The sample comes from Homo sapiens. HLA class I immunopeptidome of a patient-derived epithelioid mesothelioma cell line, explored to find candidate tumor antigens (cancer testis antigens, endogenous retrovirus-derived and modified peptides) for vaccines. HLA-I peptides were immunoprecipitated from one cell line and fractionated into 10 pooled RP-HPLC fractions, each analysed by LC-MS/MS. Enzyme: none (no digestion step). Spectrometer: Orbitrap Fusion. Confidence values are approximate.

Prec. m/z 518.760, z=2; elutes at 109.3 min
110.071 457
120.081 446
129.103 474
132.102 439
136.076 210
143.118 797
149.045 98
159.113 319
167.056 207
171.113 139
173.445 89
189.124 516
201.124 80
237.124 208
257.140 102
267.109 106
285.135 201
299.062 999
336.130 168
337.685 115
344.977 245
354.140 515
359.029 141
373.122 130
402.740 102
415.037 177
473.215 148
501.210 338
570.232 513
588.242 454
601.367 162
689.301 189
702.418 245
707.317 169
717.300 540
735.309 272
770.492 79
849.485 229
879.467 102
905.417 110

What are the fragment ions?
y1 = 132.102, y2 = 189.124, b3 = 354.140, b4 = 501.210, b5 = 588.242, b6 = 735.309, b8 = 905.417, y2-H2O = 171.113, b3-H2O = 336.130, b5-H2O = 570.232, b6-H2O = 717.300, a4 = 473.215, a6 = 707.317, int. HF-CO = 257.140, int. EH = 267.109, int. HF = 285.135, immonium H = 110.071, immonium F = 120.081

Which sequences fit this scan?
SEHFSFLGI
Certainty: 0.99

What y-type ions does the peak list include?
y1 and y2.

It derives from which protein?
Exportin-7 (XPO7, Q9UIA9), residues 645 to 653.

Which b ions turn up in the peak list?
b3, b4, b5, b6 and b8.

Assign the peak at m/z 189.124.
Identity of m/z 189.124: y2 - the last 2 residues (GI), charge 1+.